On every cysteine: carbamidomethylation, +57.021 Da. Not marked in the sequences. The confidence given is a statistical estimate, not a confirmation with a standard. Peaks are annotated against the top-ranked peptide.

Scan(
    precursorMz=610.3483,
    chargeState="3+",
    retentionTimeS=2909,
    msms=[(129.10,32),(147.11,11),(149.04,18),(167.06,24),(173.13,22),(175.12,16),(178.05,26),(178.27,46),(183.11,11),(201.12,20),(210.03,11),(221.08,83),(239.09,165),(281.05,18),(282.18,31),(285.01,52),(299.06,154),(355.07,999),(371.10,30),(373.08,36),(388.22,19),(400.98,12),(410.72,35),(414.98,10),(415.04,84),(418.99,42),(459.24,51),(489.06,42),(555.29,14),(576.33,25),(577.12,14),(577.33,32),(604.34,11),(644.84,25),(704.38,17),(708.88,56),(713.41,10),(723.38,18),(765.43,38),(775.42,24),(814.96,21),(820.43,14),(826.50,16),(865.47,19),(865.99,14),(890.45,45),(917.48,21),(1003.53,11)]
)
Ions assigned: y1 175.12 | y4 576.33 | y5 704.38 | y6 775.42 | y6²⁺ 388.22 | y7 890.45 | y8 1003.53 | y11²⁺ 644.84 | y12²⁺ 708.88 | y13²⁺ 765.43 | y14²⁺ 814.96 | y15²⁺ 865.47 | y15³⁺ 577.33 | b2 201.12 | b7 713.41 | b8 826.50 | b2-H2O 183.11 | b3-H2O 282.18 | a2 173.13 | precursor-H2O³⁺ 604.34
Peptide: VTVLKGDILDAQCLKR
Probability correct: 0.99
Mods: only the fixed ones | Precursor mass error: -0.5 ppm | Bond coverage: 12 of 15 | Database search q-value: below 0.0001 | Species: Mus musculus | Residues whose order the peaks leave open: G6-D7, C13-K15

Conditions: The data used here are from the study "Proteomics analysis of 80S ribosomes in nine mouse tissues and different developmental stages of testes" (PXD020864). Species sampled: Mus musculus. Sample conditions: material: kidney; time: adult; extract: 80S ribosome (monosome) proteins. Digestion was done with trypsin. Fragment spectra were generated by HCD and measured on Orbitrap Fusion Lumos.